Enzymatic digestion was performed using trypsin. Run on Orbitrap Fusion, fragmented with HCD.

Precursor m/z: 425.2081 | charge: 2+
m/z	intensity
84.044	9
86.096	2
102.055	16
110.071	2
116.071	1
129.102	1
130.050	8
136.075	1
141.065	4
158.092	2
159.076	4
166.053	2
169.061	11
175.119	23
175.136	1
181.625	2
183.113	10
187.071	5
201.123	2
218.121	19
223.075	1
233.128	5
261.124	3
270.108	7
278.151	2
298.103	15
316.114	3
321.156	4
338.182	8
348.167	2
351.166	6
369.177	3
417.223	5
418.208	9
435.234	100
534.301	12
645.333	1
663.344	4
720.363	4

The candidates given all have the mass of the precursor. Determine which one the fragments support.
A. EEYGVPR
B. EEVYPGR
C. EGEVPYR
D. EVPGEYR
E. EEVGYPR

Pick C, EGEVPYR. b and y ions matched to peaks: 2 for A, 2 for B, 8 for C, 3 for D and 3 for E.

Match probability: 99%
Fragment ions:
* 84.044 = imm(E-H2O)
* 102.055 = a1
* 136.075 = imm(Y)
* 158.092 = y1-NH3
* 159.076 = a2
* 169.061 = b2-H2O
* 175.119 = y1
* 187.071 = b2
* 233.128 = internal PY-CO
* 261.124 = internal PY
* 298.103 = b3-H2O
* 316.114 = b3
* 321.156 = y2-NH3
* 338.182 = y2
* 417.223 = y3-H2O
* 418.208 = y3-NH3
* 435.234 = y3
* 534.301 = y4
* 645.333 = y5-H2O
* 663.344 = y5
* 720.363 = y6